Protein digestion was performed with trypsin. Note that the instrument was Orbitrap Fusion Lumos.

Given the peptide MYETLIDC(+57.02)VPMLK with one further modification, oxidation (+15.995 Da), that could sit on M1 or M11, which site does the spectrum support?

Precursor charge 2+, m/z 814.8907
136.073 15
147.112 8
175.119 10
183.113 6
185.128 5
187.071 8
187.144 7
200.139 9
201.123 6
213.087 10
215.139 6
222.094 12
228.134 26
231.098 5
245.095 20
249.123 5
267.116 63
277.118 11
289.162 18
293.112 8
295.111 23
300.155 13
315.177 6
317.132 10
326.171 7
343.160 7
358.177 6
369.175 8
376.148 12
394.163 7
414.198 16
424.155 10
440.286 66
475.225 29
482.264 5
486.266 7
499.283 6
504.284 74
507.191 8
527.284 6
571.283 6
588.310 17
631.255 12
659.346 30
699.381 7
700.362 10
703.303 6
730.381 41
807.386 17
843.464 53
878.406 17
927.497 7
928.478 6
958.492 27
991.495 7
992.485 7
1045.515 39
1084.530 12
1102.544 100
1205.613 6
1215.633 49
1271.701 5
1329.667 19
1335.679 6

M11 is the site: MYETLIDC(+57.02)VPM(+15.99)LK. Agreement with b2 at 295.111, y4 at 504.284 and y7 at 878.406 is found for M11 but not for M1.

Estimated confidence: near certain
Assigned peaks:
y1 147.112
y4 504.284
y7 878.406
y8 991.495
y10 1205.613
b2 295.111
b3 424.155
y4-CH4SO 440.286
y6-CH4SO 699.381
y8-CH4SO 927.497
b4-H2O 507.191
a2 267.116
PM(+15.99)L internal 358.177
YET-H2O internal 376.148
YET internal 394.163
imm Y 136.073